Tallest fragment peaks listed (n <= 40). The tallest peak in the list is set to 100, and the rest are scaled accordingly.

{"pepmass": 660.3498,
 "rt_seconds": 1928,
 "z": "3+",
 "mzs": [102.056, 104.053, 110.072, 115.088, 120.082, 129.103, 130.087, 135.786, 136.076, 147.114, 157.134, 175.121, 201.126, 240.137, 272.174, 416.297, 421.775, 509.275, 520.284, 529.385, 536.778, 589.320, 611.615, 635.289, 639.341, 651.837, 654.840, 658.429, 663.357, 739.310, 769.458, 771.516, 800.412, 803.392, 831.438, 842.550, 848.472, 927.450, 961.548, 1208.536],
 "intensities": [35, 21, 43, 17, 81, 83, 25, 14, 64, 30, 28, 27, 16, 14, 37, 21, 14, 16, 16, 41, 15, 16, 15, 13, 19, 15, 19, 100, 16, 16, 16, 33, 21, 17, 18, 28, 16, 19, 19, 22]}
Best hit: SDFGHLTYSEAIEILRK, probable, 90%
Modified residues: none
Molecular formula: C89H139N23O28
Error: +5.8 ppm
Share of listed intensity explained: 57%
Cleavages seen: 6 of 16
Order taken from the database: S1-E10, L15-R16
Peak identities: 658.429 [y5], 129.103 [y1-H2O], 120.082 [imm. F], 136.076 [imm. Y], 110.072 [imm. H], 529.385 [y4], 102.056 [imm. E], 771.516 [y6], 147.114 [y1], 842.550 [y7], 130.087 [y1-NH3], 1208.536 [b11], 416.297 [y3], 421.775 [y7²⁺]

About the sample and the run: The sample was taken from Acididesulfobacillus acetoxydans. The protease used was trypsin. Recorded with HCD fragmentation (instrument: Orbitrap Exploris 480).